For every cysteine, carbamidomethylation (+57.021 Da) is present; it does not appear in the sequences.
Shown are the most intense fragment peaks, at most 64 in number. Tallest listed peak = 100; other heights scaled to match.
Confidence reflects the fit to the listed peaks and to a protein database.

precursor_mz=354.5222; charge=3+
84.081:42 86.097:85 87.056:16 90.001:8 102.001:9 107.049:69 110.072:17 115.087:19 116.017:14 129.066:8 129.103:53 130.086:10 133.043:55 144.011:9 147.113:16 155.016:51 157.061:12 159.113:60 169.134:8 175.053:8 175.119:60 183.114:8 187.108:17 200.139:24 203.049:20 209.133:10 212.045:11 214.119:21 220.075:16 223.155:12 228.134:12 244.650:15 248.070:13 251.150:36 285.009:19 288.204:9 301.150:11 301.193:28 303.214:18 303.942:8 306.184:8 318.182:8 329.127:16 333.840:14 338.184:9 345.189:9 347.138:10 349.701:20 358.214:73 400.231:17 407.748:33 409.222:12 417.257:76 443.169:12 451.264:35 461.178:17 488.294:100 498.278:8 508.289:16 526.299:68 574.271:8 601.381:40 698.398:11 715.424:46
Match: CSVNLANKR [99%]
Molecular formula: C42H76N16O14S
Calculated mass: 1060.5448 Da
Precursor error: +0.0 ppm
Backbone bonds with an ion: 8 of 8
Protein match: Four and a half LIM domains protein 1 (Fhl1, P97447)
Position in protein: 255-263
Taxon: Mus musculus
Peak labels: 84.081 = imm(K-NH3) | 86.097 = imm(L/I) | 87.056 = imm(N) | 133.043 = a1 | 159.113 = int SV-CO | 175.119 = y1 | 187.108 = int SV | 200.139 = int NL-CO | 209.133 = y3(2+) | 214.119 = int VN | 220.075 = a2 | 228.134 = int NL | 244.650 = y4(2+) | 248.070 = b2 | 301.150 = int SVN | 301.193 = y5(2+) | 303.214 = y2 | 329.127 = b3-H2O | 347.138 = b3 | 349.701 = y6-NH3(2+) | 358.214 = y6(2+) | 400.231 = y3-NH3 | 407.748 = y7(2+) | 417.257 = y3 | 443.169 = b4-H2O | 451.264 = y8(2+) | 461.178 = b4 | 488.294 = y4 | 574.271 = b5 | 601.381 = y5 | 698.398 = y6-NH3 | 715.424 = y6

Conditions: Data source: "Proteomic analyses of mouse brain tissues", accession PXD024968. The origin of the sample is Mus musculus. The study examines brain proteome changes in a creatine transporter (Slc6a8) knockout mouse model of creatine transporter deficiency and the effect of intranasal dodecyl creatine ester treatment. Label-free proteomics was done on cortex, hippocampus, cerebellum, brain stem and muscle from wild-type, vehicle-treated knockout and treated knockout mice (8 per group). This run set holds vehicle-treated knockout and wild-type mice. The digesting enzyme was trypsin. Instrument: Q Exactive HF (fragmentation by HCD).